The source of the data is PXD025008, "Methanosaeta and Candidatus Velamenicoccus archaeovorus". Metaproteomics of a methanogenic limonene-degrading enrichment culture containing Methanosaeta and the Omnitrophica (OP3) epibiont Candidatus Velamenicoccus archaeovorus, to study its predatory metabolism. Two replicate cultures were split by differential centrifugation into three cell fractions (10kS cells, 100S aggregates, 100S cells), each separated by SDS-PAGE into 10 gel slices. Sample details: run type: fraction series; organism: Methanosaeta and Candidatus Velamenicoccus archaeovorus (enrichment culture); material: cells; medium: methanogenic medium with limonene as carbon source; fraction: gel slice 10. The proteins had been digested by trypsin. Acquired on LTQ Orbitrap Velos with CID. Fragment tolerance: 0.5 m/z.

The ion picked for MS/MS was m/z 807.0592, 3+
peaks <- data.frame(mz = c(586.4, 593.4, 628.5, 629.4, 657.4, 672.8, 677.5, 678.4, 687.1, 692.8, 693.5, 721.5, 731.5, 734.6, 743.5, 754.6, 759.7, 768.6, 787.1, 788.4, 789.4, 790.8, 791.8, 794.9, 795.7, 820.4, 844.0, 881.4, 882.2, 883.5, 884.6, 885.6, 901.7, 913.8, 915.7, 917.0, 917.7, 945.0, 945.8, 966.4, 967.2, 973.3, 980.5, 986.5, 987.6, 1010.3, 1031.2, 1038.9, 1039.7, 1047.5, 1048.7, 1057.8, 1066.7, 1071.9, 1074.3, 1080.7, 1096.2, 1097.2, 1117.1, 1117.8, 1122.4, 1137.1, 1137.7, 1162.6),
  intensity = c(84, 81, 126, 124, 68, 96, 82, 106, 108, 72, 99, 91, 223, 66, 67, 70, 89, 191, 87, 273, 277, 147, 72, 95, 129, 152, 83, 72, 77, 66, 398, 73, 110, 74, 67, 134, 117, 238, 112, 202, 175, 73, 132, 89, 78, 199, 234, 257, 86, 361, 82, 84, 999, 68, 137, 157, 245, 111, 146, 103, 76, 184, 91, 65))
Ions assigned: y18 2+ (1066.7), y6 (884.6), y7 or b10 (1047.5), y15 2+ (945.0), y17 2+ (1031.2), b14 2+ (768.6), b19 2+ (1137.1), b18 2+ (1080.7), y19 2+ (1117.1), y16 2+ (980.5), y14 2+ (901.7), y10 2+ or b13 2+ (687.1), y5 (721.5), y13 2+ (844.0), y4 (593.4), y6 isotope (885.6), b11 (1162.6)
Shortlist:
- WTATASDADKDPLYYQFWLK: 0.99
PTMs: none; Elemental formula: C115H159N25O33; Theoretical neutral mass: 2418.1532 Da; Error: +1.1 ppm; Explained intensity: 40%; Bonds covered: 13 of 19; Observed mass: 2418.156 Da; Order not shown by the fragments: A8-D11, P12-Y14, F17-W18